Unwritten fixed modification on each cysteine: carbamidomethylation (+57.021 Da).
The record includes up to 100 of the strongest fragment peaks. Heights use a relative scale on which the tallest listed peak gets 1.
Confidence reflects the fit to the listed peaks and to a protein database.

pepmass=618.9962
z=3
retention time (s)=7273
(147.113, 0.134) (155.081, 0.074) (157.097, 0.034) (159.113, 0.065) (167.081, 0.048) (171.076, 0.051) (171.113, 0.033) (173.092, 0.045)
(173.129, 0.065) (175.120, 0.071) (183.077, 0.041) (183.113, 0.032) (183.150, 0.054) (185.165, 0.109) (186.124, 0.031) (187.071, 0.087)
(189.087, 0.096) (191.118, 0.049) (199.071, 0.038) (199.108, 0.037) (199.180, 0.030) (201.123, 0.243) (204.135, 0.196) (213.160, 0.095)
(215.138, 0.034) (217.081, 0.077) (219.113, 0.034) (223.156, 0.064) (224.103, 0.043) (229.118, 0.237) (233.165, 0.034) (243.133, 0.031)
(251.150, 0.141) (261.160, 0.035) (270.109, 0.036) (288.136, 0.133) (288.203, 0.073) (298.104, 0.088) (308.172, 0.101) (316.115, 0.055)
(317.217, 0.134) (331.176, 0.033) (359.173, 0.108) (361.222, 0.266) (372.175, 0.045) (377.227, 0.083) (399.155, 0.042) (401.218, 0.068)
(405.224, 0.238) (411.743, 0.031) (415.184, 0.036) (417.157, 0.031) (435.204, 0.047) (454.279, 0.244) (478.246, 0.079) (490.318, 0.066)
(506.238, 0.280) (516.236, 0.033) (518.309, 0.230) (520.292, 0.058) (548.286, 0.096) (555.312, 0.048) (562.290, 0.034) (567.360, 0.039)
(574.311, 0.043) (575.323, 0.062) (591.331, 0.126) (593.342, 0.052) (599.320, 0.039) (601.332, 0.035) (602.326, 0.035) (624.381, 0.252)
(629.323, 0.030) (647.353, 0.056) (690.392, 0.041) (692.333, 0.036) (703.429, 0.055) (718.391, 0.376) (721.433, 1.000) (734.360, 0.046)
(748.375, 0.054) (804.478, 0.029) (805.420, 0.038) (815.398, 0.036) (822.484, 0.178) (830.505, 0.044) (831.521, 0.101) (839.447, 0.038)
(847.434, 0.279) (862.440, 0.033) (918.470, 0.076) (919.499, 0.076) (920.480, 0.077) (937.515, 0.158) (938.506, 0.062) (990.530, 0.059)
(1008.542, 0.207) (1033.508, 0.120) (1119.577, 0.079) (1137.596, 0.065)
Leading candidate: AFT[Dehydrated]GFIVEADTPGIHIGK
Estimated confidence: fairly high, 85%
Precursor error: -0.4 ppm | Share of listed intensity explained: 76% | Cleavages seen: 14 of 17 | Precursor neutral mass: 1853.967 Da
Ions assigned:
147.113,y1
204.135,y2
317.217,y3
159.113,y3^2
454.279,y4
567.360,y5
624.381,y6
721.433,y7
361.222,y7^2
822.484,y8
411.743,y8^2
937.515,y9
1008.542,y10
1137.596,y11
219.113,b2
359.173,b4
506.238,b5
718.391,b7
847.434,b8
918.470,b9
1033.508,b10
186.124,y2-H2O
804.478,y8-H2O
919.499,y9-H2O
920.480,y9-NH3
990.530,y10-H2O
1119.577,y11-H2O
191.118,a2
331.176,a4
478.246,a5
690.392,a7
155.081,int. PG
171.113,int. GI
185.165,int. IV-CO
187.071,int. AD
189.087,int. DT-CO
199.071,int. DT-H2O
199.108,int. TP
201.123,int. VE-CO
213.160,int. IV
217.081,int. DT
223.156,int. IH-CO
229.118,int. VE
233.165,int. FI-CO
251.150,int. IH
261.160,int. FI
288.136,int. FT[Dehydrated]G
298.104,int. EAD-H2O
308.172,int. GIH
316.115,int. EAD
401.218,int. T[Dehydrated]GFI
405.224,int. PGIH
415.184,int. VEAD
435.204,int. FT[Dehydrated]GF
518.309,int. PGIHI

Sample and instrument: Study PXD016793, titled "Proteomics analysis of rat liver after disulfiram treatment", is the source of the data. Sample: Rattus norvegicus. Experimental condition: strain: Sprague-Dawley; material: liver; treatment: none (standard diet alone); dose: 0 mg/kg body weight; medium: standard diet; time: 12 weeks. Protease used: trypsin. Fragmentation: HCD; instrument: Q Exactive.